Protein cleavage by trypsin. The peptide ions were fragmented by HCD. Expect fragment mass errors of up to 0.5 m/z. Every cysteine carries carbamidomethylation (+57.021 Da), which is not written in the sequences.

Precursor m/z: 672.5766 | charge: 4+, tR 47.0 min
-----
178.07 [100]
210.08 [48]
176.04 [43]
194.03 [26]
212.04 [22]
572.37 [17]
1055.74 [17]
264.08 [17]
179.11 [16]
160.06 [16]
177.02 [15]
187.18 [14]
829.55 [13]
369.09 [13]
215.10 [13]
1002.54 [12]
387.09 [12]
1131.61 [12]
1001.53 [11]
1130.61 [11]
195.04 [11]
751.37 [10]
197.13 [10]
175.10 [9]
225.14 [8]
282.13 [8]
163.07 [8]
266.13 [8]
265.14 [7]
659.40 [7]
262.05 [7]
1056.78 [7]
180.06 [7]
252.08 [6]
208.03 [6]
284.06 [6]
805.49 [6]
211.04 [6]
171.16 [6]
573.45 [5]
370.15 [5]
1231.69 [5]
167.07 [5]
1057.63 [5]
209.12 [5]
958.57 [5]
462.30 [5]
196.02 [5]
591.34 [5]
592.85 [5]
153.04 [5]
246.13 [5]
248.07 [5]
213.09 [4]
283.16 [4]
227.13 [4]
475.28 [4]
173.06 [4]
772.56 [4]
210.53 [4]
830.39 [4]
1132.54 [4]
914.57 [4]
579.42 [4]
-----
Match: ELGHCIIHAENDDKPEGLSPSVNR, highly likely, 90%
Molecular formula: C112H179N35O40S
Calculated monoisotopic mass: 2686.2769 Da
Explained intensity: 28%
Bonds covered: 8 of 23
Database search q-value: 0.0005
Residues the ladder does not order: E1-H4, C5-K14, P15-E16, S21-N23
Fragment assignments: b4-H2O²⁺ at 210.08 | y5 at 572.37 | y10 at 1055.74 | y8 at 829.55 | a2 at 215.10 | y7²⁺ at 387.09 | y20³⁺ at 751.37 | y1 at 175.10 | b2-H2O at 225.14 | b3-H2O at 282.13 | y6 at 659.40 | y10 isotope at 1056.78 | b7-H2O at 805.49 | y5 isotope at 573.45 | y4 at 475.28 | y7 at 772.56 | y8 isotope at 830.39 | b5-H2O at 579.42